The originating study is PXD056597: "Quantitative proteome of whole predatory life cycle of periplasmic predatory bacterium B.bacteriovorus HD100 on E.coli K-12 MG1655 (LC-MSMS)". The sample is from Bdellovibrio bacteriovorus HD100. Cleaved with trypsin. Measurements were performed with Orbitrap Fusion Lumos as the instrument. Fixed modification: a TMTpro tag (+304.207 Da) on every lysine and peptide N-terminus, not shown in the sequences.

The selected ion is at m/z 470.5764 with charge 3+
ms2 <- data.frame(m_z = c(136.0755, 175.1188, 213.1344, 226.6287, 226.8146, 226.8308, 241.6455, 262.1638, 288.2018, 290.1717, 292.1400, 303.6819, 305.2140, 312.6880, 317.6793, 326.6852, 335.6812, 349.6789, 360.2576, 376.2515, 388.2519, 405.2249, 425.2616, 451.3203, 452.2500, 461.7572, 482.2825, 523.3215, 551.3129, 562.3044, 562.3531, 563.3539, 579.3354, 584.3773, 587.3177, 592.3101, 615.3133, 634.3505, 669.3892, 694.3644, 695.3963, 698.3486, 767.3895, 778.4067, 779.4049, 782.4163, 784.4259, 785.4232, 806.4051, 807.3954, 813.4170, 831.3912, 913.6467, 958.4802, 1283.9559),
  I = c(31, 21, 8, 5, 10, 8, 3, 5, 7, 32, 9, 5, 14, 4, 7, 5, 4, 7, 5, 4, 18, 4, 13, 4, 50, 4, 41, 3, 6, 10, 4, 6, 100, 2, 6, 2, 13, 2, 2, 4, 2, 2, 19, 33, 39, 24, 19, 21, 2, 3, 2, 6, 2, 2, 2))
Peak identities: 175.1188 [y_1 +R], 288.2018 [y_2 +I], 425.2616 [y_3 +H], 213.1344 [y_3^2], 482.2825 [y_4 +G], 241.6455 [y_4^2], 579.3354 [y_5 +P], 290.1717 [y_5^2], 694.3644 [y_6 +D], 958.4802 [y_8 +YT], 452.2500 [b_1 +M[Oxidation]], 615.3133 [b_2 +Y], 831.3912 [b_4 +TD], 562.3044 [y_5-NH3], 551.3129 [b_2-CH4SO], 698.3486 [b_3-H2O], 767.3895 [b_4-CH4SO], 587.3177 [a_2], 292.1400 [int. PGH], 405.2249 [int. PGHI], 136.0755 [immonium Y], 305.2140 [intact tag]
Leading candidate: M[Oxidation]YTDPGHIR, 0.99
Elemental formula: C55[13C]7H97N15[15N]2O18S
Share of listed intensity explained: 60%
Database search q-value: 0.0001
Species: Bdellovibrio bacteriovorus
Stretches of unproven order: none